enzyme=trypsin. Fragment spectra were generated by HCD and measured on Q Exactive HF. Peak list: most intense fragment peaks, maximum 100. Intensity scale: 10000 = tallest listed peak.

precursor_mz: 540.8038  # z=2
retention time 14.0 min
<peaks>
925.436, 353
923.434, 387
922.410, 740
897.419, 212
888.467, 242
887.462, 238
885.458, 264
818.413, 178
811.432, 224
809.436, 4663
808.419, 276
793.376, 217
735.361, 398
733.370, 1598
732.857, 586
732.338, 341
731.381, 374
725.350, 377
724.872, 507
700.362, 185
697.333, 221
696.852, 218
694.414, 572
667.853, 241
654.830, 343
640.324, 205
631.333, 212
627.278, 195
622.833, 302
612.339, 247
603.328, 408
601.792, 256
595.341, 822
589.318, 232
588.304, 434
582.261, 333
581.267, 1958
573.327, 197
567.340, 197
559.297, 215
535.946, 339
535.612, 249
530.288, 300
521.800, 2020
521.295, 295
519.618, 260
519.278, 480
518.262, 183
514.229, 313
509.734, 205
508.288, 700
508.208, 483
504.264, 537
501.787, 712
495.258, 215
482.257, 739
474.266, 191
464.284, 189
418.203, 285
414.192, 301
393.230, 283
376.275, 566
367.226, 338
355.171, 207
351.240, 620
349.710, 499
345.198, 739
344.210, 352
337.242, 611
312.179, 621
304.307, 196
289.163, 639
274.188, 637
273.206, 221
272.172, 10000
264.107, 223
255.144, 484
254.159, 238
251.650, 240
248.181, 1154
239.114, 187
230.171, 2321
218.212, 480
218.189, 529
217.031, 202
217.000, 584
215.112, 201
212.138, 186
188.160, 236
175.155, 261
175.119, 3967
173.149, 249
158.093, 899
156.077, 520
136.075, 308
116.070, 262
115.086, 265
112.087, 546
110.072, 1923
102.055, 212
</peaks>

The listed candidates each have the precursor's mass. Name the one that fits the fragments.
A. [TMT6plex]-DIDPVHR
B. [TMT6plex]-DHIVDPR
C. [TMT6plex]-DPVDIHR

The answer is B, [TMT6plex]-DHIVDPR.

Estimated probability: 95%
Interpreted peaks:
110.072  immonium H
112.087  immonium R-NH3
158.093  y1-NH3
175.119  y1
230.171  whole tag
254.159  y2-H2O
255.144  y2-NH3
272.172  y2
345.198  b1
482.257  b2
595.341  b3
694.414  b4
809.436  b5